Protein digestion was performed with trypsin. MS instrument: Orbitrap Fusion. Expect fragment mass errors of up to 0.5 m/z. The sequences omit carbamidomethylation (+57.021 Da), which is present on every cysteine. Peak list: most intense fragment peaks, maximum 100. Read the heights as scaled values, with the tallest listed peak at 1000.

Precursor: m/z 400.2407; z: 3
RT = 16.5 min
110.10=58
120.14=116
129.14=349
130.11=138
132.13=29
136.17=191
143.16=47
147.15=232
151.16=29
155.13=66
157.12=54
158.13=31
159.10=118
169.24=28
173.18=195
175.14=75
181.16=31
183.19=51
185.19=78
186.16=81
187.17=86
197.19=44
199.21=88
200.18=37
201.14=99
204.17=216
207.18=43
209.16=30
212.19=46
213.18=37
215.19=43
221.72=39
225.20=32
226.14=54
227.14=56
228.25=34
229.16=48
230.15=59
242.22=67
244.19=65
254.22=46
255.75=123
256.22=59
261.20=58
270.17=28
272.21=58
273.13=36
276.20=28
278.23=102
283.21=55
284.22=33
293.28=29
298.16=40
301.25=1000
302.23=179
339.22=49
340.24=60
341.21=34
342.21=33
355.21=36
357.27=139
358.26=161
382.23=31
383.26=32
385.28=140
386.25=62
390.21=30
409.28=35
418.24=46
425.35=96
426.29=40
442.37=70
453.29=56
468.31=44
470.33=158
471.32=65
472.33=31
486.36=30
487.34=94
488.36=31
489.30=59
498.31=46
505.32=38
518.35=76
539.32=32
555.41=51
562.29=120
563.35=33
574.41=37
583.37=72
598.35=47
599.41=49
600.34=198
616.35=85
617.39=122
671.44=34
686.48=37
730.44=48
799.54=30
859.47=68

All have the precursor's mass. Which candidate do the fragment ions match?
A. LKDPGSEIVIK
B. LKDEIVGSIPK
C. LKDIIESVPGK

C, sequence LKDIIESVPGK. Matched b and y ions: 10 for A, 7 for B and 14 for C.

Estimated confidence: 99%
Fragment ions:
- 129.14: y1-H2O
- 147.15: y1
- 186.16: y2-H2O
- 187.17: y2-NH3
- 204.17: y2
- 225.20: b2-NH3
- 242.22: b2
- 301.25: y3
- 339.22: b3-H2O
- 340.24: b3-NH3
- 357.27: b3
- 470.33: b4
- 471.32: b4 isotope
- 487.34: y5
- 488.36: y5 isotope
- 583.37: b5
- 616.35: y6
- 799.54: b7